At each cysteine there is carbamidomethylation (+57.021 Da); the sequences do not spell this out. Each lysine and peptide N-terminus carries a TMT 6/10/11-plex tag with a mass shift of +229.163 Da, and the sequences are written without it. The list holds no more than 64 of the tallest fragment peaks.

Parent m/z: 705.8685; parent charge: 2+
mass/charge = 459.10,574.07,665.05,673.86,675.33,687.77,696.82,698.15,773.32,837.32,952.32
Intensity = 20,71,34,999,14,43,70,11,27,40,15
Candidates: no reliable match
Observed mass: 1409.722 Da

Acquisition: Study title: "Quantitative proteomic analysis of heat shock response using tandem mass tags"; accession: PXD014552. The sample material stems from Saccharomyces cerevisiae. Sample conditions: run type: fraction series; method: TMT 2-plex, multinotch SPS-MS3, Orbitrap Fusion; fraction: fraction 13. Fragment tolerance: 0.5 m/z.